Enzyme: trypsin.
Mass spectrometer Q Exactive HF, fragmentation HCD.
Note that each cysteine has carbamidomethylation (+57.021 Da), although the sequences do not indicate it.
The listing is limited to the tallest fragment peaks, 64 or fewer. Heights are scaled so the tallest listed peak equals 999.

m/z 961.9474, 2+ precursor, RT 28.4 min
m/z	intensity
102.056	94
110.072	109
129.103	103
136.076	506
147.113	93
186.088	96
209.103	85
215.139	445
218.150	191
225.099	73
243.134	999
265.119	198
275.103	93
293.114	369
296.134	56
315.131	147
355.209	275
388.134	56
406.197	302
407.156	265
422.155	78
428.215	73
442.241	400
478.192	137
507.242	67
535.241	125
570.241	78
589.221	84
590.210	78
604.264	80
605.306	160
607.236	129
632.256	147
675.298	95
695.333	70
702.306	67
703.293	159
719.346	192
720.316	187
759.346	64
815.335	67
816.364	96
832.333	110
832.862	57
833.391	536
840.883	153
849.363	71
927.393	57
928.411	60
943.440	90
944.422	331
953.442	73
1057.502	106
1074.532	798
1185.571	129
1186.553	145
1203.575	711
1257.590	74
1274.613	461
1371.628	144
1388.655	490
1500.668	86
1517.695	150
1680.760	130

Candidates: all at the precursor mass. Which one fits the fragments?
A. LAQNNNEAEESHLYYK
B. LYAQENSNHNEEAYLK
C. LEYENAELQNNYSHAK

C = LEYENAELQNNYSHAK. In terms of matched b and y ions, the counts are 1 for A, 2 for B and 20 for C.

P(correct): 0.99
Ions assigned: 102.056 (immonium E), 110.072 (immonium H), 129.103 (y1-H2O), 136.076 (immonium Y), 147.113 (y1), 186.088 (int. NA), 209.103 (int. HA), 215.139 (a2), 218.150 (y2), 225.099 (int. SH), 243.134 (b2), 265.119 (int. EY-CO), 275.103 (int. EY-H2O), 293.114 (int. EY), 296.134 (int. SHA), 315.131 (int. ENA), 355.209 (y3), 406.197 (b3), 407.156 (int. YEN), 422.155 (int. EYE), 428.215 (int. NAEL), 442.241 (y4), 478.192 (int. YENA), 507.242 (a4), 535.241 (b4), 605.306 (y5), 632.256 (b5-NH3), 702.306 (b6-H2O), 703.293 (b6-NH3), 719.346 (y6), 720.316 (b6), 759.346 (y13++), 816.364 (y7-NH3), 832.333 (b7-NH3), 833.391 (y7), 840.883 (y14++), 849.363 (b7), 943.440 (y8-H2O), 953.442 (p-NH3++), 1057.502 (y9-NH3), 1074.532 (y9), 1185.571 (y10-H2O), 1203.575 (y10), 1257.590 (y11-NH3), 1274.613 (y11), 1371.628 (y12-NH3), 1388.655 (y12), 1500.668 (y13-NH3), 1517.695 (y13), 1680.760 (y14)